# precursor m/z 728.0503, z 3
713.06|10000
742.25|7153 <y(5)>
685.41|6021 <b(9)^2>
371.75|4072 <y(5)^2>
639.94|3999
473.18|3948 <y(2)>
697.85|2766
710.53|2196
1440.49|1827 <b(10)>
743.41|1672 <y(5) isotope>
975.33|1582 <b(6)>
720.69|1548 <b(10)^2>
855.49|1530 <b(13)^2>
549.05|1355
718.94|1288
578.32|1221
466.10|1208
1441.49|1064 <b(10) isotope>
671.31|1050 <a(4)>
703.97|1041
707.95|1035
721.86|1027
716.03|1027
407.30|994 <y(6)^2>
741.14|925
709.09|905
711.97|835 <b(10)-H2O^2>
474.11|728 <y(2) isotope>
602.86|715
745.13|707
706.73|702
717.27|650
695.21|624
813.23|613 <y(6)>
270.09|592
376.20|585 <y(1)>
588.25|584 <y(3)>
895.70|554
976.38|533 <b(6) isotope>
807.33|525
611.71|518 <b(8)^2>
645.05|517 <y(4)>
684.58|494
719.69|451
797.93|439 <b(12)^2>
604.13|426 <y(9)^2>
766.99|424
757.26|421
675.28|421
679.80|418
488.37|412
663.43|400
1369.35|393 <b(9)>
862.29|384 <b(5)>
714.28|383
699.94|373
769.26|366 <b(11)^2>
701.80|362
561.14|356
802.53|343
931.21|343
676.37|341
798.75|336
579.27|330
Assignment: [TMT6plex]-QINNYISC[Carbamidomethyl]FAPGDPK[TMT6plex], probability 99%
PTMs: a TMT 6/10/11-plex tag on the N-terminus, carbamidomethylation on C8 and a TMT 6/10/11-plex tag on K15; Molecular formula: C92[13C]8H154N22[15N]2O28S; Calculated monoisotopic mass: 2181.1294 Da; Share of listed intensity explained: 49%; Bond coverage: 9 of 14; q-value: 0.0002; Organism: Mus musculus; Measured neutral mass: 2181.129 Da; Residues whose order the peaks leave open: Q1-Y5, S7-C8

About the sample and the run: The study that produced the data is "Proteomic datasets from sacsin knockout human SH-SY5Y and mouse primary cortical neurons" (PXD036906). Species of origin: Mus musculus. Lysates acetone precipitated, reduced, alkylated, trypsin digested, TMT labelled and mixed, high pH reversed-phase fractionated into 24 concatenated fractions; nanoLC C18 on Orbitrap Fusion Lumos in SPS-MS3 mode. Digestion enzyme: trypsin. Precursor fragmentation: CID. Expect fragment mass errors of up to 0.5 m/z.